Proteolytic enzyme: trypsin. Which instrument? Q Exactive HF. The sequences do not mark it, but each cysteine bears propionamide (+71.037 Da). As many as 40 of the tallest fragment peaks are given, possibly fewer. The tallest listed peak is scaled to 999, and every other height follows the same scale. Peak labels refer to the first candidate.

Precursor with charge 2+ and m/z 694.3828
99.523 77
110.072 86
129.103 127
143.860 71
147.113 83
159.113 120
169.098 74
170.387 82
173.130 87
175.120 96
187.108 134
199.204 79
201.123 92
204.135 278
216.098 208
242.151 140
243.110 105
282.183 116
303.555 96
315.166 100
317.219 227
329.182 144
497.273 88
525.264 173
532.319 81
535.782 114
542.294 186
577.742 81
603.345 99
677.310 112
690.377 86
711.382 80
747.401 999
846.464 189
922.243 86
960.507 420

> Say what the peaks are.
y1 147.113 | y2 204.135 | y3 317.219 | y5 532.319 | y6 603.345 | y7 690.377 | y8 747.401 | y9 846.464 | y10 960.507 | b2 187.108 | b5 542.294 | y1-H2O 129.103 | y11-H2O++ 535.782 | b2-H2O 169.098 | b3-H2O 282.183 | b5-NH3 525.264 | a2 159.113 | internal SL-CO 173.130 | internal SL 201.123 | internal SQ 216.098 | internal LQ 242.151 | internal QN 243.110 | internal VGSA 315.166 | internal SLQ 329.182

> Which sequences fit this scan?
VSLQNVGSASQIGK (0.99)

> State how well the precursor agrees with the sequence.
The computed m/z is 694.3806; the error is therefore +3.1 ppm.

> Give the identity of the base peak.
At m/z 747.401 the ion is y8, which denotes the last 8 residues (GSASQIGK), charge 1+.

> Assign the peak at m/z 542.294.
m/z 542.294 is due to b5, that is, the first 5 residues (VSLQN), charge 1+.

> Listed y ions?
y1, y2, y3, y5, y6, y7, y8, y9 and y10.